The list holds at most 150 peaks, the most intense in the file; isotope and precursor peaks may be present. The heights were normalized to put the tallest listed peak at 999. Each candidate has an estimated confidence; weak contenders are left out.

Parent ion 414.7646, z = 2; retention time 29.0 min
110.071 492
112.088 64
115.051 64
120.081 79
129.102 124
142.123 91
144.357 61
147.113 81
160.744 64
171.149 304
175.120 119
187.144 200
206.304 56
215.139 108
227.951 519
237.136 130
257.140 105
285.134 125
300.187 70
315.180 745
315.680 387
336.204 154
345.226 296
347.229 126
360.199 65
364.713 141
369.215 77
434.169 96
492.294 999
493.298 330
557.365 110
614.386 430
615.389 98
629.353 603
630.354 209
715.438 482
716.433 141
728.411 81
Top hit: ITGPITVK (near certain)
Theoretical neutral mass: 827.5117 Da
Error: +3.6 ppm
Share of listed intensity explained: 22%
Backbone bonds with an ion: 6 of 7
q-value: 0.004
Protein: Noelin-3 (Olfm3, P63056)
Protein positions: 225-232
Precursor neutral mass: 827.515 Da
Residues the ladder does not order: T6-V7
Identified fragments:
  129.102 y1-H2O
  147.113 y1
  187.144 a2
  215.139 b2
  347.229 y3
  369.215 b4
  557.365 y5
  614.386 y6
  615.389 y6 M+1
  715.438 y7
Further peaks fit a co-eluting peptide: VVHFLGR [z=2] - y1 175.120, b3 336.204, y3 345.226, y4 492.294, y5 629.353

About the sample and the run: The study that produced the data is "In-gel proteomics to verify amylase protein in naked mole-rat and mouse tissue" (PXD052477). Organisms in this study: Mus musculus and Heterocephalus glaber. The protease here was trypsin. The measurements used Orbitrap Exploris 480 as the mass spectrometer and HCD for fragmentation.